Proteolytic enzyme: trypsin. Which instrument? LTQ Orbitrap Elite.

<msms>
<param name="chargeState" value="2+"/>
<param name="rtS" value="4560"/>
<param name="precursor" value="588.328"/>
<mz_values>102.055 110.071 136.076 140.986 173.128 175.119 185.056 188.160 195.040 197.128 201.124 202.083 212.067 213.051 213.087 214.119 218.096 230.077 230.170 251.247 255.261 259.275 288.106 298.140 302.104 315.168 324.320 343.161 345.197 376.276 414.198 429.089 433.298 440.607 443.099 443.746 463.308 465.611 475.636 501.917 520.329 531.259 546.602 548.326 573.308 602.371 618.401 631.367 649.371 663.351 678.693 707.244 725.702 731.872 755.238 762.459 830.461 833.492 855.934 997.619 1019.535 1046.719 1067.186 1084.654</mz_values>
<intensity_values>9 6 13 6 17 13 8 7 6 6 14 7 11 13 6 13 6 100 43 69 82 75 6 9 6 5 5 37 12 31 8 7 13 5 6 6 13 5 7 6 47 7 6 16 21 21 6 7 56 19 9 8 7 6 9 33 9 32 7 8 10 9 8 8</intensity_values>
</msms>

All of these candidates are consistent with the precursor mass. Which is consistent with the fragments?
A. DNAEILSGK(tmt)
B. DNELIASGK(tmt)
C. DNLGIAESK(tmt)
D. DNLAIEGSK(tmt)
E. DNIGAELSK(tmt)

D - DNLAIEGSK(tmt).

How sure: 0.99
Matched peaks: 102.055: immonium E, 202.083: a2, 212.067: b2-H2O, 213.051: b2-NH3, 230.077: b2, 230.170: whole tag, 315.168: a3, 343.161: b3, 376.276: y1, 414.198: b4, 463.308: y2, 520.329: y3, 631.367: y4-H2O, 649.371: y4, 762.459: y5, 833.492: y6